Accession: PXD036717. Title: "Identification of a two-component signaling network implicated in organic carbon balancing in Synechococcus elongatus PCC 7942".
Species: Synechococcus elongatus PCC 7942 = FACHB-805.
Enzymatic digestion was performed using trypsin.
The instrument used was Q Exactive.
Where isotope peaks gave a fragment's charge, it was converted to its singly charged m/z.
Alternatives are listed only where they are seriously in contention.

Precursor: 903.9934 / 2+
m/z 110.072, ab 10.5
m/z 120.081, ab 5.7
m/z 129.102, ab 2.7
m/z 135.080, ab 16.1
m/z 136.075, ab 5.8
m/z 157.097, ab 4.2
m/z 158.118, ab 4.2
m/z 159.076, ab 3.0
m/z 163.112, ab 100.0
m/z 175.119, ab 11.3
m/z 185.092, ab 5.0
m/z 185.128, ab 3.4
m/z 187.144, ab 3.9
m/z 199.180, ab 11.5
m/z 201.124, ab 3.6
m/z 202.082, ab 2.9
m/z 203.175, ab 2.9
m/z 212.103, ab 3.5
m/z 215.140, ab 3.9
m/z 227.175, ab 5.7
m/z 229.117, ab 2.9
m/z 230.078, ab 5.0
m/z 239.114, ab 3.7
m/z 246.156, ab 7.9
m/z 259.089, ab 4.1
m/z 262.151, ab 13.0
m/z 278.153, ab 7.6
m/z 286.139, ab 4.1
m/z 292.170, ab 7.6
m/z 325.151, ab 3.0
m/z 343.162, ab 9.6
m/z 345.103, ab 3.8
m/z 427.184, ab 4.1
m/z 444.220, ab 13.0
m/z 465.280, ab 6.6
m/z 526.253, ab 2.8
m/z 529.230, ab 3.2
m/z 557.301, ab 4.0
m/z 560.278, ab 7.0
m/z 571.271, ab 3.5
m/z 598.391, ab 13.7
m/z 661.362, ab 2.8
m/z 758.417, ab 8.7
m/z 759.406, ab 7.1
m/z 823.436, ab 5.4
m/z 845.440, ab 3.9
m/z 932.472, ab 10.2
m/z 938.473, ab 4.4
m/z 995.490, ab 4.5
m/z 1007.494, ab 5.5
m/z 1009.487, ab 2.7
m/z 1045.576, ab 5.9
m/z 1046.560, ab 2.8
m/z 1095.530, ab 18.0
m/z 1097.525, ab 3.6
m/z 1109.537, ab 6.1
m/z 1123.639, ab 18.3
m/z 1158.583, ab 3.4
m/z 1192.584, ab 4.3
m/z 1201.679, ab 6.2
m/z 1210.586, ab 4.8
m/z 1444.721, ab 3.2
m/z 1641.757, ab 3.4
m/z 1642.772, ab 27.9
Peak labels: y5 at 598.391, y10 at 1123.639, b3 at 286.139, b4 at 343.162, b6 at 571.271, y1-H2O at 129.102, b4-H2O at 325.151
Top hit: GDLGVELPAEEVPILQK
Estimated confidence: probable
Not ruled out: none close
Modified residues: none; Calculated monoisotopic mass: 1805.9775 Da; Matched intensity: 11%; Bonds covered: 5 of 16; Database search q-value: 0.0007; Source protein: Pyruvate kinase (Synpcc7942_0098, Q31S39); Measured neutral mass: 1805.972 Da